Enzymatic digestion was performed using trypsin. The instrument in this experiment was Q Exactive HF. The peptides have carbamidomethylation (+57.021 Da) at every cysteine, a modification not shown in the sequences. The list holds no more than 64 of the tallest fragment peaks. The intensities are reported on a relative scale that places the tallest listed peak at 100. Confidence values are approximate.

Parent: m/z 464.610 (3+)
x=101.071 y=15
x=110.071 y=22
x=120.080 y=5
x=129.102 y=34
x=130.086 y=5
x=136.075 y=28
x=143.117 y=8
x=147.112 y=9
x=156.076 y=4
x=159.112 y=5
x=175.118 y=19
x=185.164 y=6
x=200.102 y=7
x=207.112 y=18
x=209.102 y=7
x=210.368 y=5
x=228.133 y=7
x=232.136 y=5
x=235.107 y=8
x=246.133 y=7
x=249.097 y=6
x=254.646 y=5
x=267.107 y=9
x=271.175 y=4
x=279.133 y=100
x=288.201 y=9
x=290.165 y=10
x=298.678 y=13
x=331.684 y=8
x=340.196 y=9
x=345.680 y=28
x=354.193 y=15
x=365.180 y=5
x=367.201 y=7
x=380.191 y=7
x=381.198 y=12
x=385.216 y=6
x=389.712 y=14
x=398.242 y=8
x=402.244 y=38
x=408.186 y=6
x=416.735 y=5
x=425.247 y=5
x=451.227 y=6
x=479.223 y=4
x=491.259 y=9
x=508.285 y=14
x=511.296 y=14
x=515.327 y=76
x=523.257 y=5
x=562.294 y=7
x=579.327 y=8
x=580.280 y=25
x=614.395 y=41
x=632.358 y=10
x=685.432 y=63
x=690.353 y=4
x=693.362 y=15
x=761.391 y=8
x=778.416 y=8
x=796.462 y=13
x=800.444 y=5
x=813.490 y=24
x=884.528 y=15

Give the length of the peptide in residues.
The peptide has 12 residues.

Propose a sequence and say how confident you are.
KLEHAQAVINLR [99%]

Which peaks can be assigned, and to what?
101.071 is imm(Q); 110.071 is imm(H); 175.118 is y1; 200.102 is int. AQ; 209.102 is int. HA; 228.133 is int. IN; 246.133 is b4-NH3^2; 249.097 is int. EH-H2O; 254.646 is b4^2; 267.107 is int. EH; 271.175 is y2-NH3; 288.201 is y2; 290.165 is b5^2; 345.680 is b6-NH3^2; 354.193 is b6^2; 380.191 is int. LEH; 381.198 is b7-NH3^2; 385.216 is y3-NH3; 389.712 is b7^2; 402.244 is y3; 451.227 is int. LEHA; 491.259 is b4-NH3; 508.285 is b4; 511.296 is y9^2; 515.327 is y4; 562.294 is b5-NH3; 579.327 is b5; 614.395 is y5; 632.358 is y11^2; 685.432 is y6; 690.353 is b6-NH3; 761.391 is b7-NH3; 778.416 is b7; 796.462 is y7-NH3; 813.490 is y7; 884.528 is y8

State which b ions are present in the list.
b4, b5, b6 and b7.

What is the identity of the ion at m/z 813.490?
m/z 813.490 is labelled y7, which refers to the last 7 residues (QAVINLR), charge 1+.

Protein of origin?
PC3-like endoprotease variant B (LOC116304938, A0A6P8ITN1, Actinia tenebrosa), residues 518 to 529.